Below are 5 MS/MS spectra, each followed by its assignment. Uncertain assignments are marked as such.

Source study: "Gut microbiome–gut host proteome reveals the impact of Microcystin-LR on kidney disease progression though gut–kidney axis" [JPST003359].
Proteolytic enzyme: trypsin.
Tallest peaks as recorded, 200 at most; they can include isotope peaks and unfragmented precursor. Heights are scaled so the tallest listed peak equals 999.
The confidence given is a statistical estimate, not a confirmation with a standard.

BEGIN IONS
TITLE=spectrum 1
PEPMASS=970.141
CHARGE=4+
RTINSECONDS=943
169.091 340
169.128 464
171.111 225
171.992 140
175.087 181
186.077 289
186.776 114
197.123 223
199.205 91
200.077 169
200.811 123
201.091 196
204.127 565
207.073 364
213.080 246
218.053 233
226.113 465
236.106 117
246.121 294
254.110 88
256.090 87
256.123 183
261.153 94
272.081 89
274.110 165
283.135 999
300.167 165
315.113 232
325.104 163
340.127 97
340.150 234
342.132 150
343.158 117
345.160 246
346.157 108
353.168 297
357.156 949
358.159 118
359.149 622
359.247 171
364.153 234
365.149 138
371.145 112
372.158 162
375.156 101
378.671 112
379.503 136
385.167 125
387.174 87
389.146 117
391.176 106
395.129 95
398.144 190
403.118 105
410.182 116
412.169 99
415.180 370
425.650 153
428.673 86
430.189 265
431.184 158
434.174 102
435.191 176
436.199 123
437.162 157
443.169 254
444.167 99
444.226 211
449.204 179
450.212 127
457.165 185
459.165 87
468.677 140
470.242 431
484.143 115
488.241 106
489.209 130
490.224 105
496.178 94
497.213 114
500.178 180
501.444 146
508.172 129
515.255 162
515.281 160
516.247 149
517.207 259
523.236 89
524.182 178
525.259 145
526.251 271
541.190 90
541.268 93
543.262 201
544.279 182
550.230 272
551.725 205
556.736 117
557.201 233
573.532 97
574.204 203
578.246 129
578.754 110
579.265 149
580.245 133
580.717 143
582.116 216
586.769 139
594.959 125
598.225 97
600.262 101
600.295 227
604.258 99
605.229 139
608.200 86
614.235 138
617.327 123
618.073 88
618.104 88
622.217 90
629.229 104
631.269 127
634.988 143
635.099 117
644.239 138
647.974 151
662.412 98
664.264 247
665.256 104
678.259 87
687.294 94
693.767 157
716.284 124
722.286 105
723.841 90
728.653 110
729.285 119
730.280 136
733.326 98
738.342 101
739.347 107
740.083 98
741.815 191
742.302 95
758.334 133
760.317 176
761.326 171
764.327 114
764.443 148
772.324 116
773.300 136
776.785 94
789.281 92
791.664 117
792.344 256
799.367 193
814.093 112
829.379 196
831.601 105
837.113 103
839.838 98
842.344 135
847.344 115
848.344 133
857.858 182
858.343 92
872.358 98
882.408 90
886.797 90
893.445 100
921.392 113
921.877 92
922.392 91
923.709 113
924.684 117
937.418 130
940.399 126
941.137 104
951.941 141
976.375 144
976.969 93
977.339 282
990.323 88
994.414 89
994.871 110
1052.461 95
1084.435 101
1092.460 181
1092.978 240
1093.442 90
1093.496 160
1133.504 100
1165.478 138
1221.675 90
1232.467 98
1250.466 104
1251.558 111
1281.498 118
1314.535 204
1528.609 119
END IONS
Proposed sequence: APSSSLGC(cam)SEGC(cam)GPQGC(cam)PVC(cam)LAEETEAYEKNDAC(cam)GK selected as M+2
Probability correct: 85%
Close rivals: APSSSLGC(cam)SEGC(cam)GPQ(deam)GC(cam)PVC(cam)LAEETEAYEKNDAC(cam)GK selected as M+1 (5%)
A deamidated peptide is hard to tell from a heavier isotope of the unmodified one.
Chemical formula: C154H243N45O62S5
Order taken from the database: A1-P2, G11-G13, P14-C17, P18-V19, C20-L21, A22-E26, G35-K36
Fragment ions under the best match:
y2	204.127
b2	169.091
y5	550.230
b5	430.189
y7	792.344
y6	664.264
y19++ isotope	1092.978
y3	364.153
b7	600.295
b6	543.262
b3	256.123
y15++	857.858
y19++	1092.460
y4	435.191
b8	760.317
b8 isotope	761.326
y19++ 2nd isotope	1093.496
y10++ 2nd isotope	579.265
b6-H2O	525.259
b10	976.375
b9 isotope	848.344
y10++	578.246
b4	343.158
b9	847.344
y8	921.392
y10++ isotope	578.754
y19+++	728.653
y6 isotope	665.256
b13	1250.466
y9	1084.435
b5-H2O	412.169
b13-H2O	1232.467
b8-H2O	742.302
y8 isotope	922.392
y17++	994.414

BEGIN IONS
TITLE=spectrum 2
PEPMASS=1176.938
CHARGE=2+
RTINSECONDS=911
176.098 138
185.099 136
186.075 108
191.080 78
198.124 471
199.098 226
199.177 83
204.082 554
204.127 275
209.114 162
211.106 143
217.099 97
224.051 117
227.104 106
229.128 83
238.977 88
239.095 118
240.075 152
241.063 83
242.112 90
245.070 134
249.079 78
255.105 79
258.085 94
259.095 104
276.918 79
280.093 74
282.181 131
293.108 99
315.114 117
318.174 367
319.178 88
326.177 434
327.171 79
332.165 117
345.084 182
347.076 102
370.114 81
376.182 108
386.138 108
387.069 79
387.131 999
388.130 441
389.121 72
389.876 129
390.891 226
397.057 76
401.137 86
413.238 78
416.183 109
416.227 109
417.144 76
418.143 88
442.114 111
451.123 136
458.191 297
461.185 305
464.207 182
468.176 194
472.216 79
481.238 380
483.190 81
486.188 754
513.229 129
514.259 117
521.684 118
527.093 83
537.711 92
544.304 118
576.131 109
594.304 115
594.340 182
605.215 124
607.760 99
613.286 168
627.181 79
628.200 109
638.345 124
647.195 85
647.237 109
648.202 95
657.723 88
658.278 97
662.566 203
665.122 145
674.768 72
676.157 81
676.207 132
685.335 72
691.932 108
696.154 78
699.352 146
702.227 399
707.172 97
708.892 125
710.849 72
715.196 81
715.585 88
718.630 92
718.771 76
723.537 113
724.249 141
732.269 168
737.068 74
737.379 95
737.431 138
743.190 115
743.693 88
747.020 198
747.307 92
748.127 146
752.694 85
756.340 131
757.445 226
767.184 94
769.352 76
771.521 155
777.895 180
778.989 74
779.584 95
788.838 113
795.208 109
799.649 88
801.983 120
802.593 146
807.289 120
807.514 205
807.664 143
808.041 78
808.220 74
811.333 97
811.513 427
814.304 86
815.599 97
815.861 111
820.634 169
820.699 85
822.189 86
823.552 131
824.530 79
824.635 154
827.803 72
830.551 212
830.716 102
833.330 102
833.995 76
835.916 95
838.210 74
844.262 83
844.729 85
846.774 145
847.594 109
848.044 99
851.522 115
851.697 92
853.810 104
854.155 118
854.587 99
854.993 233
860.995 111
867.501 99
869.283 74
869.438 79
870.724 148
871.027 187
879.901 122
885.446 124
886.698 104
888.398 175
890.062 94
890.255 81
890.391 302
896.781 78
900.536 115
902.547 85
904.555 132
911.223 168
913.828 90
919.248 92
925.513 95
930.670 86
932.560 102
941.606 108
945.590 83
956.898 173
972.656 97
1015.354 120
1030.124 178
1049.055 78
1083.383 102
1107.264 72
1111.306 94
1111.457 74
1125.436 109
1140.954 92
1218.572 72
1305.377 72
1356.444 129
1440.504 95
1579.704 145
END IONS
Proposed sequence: C(cam)PEVC(cam)AEGC(cam)EC(cam)DSGFLYNGK selected as M+1
Probability correct: 90%
Chemical formula: C95H142N26O36S4
Order taken from the database: C1-P2, A6-D12, S13-F15, G19-K20
Fragment ions:
b3	387.131
b4	486.188
b3 isotope	388.130
y4	481.238
y3	318.174
y2	204.127
b4-H2O	468.176
y4-NH3	464.207
y5	594.340
b2-H2O	240.075
y8	885.446
b5-H2O	628.200
y15++	853.810
b2	258.085
y3 isotope	319.178

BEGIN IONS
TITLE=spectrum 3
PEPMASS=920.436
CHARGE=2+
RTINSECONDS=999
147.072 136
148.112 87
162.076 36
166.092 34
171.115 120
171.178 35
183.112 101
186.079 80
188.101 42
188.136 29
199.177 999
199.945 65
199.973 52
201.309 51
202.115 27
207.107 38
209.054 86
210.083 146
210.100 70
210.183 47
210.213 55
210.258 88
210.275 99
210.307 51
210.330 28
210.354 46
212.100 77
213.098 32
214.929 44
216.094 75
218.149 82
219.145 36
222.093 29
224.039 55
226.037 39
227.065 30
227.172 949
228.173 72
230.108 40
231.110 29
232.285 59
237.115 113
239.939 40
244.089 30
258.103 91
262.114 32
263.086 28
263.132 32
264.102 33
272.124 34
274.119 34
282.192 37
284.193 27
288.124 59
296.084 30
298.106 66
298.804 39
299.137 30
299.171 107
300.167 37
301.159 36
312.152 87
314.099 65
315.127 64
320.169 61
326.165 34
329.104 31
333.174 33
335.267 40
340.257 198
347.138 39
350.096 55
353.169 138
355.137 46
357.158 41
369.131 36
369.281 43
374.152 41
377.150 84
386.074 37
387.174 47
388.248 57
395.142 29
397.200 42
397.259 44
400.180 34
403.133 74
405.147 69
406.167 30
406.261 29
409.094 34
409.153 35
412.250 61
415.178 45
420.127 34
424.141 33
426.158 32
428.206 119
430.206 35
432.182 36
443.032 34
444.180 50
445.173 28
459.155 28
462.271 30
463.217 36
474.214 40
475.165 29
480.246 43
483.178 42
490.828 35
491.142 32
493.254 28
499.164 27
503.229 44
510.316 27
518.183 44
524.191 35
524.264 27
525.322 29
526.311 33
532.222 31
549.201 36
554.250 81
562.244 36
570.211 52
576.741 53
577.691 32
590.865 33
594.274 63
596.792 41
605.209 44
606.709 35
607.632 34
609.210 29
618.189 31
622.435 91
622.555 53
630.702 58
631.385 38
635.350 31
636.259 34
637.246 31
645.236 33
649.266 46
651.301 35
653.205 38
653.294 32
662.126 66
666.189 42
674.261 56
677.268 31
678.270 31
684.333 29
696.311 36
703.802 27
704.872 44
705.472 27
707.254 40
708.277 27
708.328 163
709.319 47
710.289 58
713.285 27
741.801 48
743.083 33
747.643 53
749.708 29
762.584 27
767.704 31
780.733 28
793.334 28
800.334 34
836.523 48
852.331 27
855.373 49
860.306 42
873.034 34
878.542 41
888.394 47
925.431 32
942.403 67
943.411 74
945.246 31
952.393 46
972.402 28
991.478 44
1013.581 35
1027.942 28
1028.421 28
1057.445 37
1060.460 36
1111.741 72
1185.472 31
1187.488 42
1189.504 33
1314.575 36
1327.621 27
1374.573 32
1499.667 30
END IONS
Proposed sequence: IIIGQEQDSFGGNFDAK selected as M+1
Probability correct: 85%
Close rivals: IIIGQ(deam)EQDSFGGNFDAK (5%); IIIGQEQ(deam)DSFGGNFDAK (5%)
A deamidated peptide is hard to tell from a heavier isotope of the unmodified one.
Chemical formula: C81H123N21O28
Order taken from the database: G4-Q5, A16-K17
Fragment ions under the best match:
a2	199.177
b2	227.172
b3	340.257
y7	708.328
y8++	428.206
int IGQ	299.171
y2	218.149
y9 isotope	943.411
b2 isotope	228.173
y9	942.403
int GQE	315.127
y5	594.274
int IIGQ	412.250
y8	855.373
y14-NH3++	741.801
y12-NH3++	649.266
y4	480.246
y10	1057.445
y4-NH3	463.217
y12	1314.575
y6	651.301
y3	333.174
y9-NH3	925.431
int FGG	262.114
y11	1185.472
y14	1499.667
b5	525.322
int IIG	284.193
y13-NH3++	713.285

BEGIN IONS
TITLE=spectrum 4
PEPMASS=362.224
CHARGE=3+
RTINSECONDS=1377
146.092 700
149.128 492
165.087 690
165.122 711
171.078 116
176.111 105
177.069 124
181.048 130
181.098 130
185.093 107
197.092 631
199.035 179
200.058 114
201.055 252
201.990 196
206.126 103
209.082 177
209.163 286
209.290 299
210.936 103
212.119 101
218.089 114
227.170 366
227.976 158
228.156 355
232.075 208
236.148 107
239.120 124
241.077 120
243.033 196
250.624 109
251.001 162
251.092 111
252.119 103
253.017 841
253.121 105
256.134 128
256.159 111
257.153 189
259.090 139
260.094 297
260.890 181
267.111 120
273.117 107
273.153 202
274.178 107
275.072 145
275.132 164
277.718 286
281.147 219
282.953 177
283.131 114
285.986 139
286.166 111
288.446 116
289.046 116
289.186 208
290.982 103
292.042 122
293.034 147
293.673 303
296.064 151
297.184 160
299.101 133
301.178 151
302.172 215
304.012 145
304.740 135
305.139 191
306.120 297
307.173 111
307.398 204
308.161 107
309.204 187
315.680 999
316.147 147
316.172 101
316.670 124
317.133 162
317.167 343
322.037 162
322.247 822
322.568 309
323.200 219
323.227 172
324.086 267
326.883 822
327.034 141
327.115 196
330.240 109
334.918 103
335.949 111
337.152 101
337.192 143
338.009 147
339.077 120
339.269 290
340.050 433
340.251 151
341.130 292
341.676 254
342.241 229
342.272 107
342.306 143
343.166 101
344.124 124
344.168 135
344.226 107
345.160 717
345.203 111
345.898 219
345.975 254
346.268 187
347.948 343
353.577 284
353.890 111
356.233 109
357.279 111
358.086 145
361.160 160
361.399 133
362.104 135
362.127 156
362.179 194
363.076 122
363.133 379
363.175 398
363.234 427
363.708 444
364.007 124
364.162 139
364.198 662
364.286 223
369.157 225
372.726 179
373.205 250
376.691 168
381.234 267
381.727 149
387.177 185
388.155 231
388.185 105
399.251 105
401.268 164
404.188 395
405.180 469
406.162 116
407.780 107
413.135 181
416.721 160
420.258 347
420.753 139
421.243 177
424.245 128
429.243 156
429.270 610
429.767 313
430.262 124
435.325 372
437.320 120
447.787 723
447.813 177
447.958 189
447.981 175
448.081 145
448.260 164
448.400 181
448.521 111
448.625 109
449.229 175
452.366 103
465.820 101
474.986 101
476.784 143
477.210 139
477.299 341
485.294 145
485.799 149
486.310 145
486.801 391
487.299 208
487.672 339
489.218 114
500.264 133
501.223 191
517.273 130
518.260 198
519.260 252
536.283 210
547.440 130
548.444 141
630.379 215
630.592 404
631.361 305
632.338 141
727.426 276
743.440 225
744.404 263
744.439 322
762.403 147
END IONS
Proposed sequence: no peptide assigned

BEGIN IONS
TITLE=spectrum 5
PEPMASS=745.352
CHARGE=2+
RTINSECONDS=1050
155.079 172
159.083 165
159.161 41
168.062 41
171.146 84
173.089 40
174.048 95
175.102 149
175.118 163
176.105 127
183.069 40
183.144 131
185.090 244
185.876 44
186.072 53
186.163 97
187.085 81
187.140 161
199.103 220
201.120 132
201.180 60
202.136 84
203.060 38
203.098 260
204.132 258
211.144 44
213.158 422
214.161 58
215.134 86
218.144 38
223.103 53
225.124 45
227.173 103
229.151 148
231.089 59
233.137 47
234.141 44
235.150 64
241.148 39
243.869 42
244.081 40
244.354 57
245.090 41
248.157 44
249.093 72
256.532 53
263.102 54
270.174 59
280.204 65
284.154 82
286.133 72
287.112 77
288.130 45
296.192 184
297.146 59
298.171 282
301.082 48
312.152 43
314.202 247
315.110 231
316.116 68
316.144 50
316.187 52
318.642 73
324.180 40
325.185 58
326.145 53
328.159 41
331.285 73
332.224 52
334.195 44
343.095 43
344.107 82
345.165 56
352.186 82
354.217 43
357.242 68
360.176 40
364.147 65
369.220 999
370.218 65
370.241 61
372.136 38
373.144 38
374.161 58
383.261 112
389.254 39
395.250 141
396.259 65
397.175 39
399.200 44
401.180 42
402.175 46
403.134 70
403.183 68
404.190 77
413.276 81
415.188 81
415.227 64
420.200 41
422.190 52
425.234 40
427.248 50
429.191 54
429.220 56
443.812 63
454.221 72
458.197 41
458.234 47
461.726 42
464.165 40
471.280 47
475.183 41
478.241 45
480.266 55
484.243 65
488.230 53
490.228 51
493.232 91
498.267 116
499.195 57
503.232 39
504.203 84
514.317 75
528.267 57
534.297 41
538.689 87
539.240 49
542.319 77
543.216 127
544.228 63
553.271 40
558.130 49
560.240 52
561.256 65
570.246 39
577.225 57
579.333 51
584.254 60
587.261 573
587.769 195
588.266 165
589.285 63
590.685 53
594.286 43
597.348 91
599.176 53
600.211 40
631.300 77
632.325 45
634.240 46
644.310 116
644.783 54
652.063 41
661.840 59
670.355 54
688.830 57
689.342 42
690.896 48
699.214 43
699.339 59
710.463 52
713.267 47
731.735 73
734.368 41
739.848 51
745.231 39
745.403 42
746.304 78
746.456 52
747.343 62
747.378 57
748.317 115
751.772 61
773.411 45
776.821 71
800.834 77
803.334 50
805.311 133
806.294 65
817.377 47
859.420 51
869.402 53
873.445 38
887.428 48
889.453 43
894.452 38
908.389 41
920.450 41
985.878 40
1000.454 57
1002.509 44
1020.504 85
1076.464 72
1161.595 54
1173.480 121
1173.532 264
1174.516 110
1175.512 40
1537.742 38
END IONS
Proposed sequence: TTLPGC(cam)LDFDPPR selected as M+1
Probability correct: 99%
Chemical formula: C65H101N17O21S
Order taken from the database: G5-C6, L7-D8
Fragment ions:
y3	369.220
y10++	587.261
b3-H2O	298.171
y10	1173.532
b2	203.098
b2-H2O	185.090
int PGC(cam)	315.110
y10++ isotope	587.769
y10++ 2nd isotope	588.266
y1	175.118
a2	175.102
int PGC(cam)LD	543.216
y10 isotope	1174.516
y3-NH3	352.186
y5	631.300
y9	1076.464
int PGC(cam) isotope	316.116
y4	484.243
y3 isotope	370.218
int PGC(cam)LD isotope	544.228
b3	316.187
y7	859.420
y10 2nd isotope	1175.512